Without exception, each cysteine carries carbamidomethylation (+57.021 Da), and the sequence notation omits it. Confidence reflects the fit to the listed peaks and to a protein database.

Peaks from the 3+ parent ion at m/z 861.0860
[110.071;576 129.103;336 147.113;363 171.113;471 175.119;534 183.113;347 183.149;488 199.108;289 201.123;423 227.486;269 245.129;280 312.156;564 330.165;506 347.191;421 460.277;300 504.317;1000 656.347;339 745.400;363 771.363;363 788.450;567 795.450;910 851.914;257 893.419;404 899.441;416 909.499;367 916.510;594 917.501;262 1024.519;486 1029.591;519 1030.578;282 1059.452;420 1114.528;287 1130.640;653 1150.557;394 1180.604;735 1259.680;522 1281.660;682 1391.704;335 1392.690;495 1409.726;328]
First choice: PTGWTLDQCIQTGVDNPGHPFIK
Probability: 99%
Mods: only the fixed ones
Precursor mass error: -2.7 ppm
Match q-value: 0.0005
Termini: one end was not made by the enzyme
Residues whose order the peaks leave open: P1-T2, G3-L6, G13-V14, P17-H19, P20-I22
Assigned peaks: Imm-H = 110.07, y1-H2O+ = 129.10, y1+ = 147.11, a2+ = 171.11, b2+ = 199.11, internal PF = 245.13, internal TLD-H2O = 312.16, internal TLD = 330.17, y4+ = 504.32, b6+ = 656.35, b7+ = 771.36, y7+ = 795.45, b8+ = 899.44, y8+ = 909.50, y9+ = 1024.52, b9+ = 1059.45, y11+ = 1180.60, y12+ = 1281.66, y13-H2O+ = 1391.70, y13-NH3+ = 1392.69, y13+ = 1409.73

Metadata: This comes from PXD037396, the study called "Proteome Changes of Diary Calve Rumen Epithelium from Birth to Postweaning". Source species: Bos taurus. Digested with trypsin. MS2 spectra: HCD, acquired on Q Exactive HF.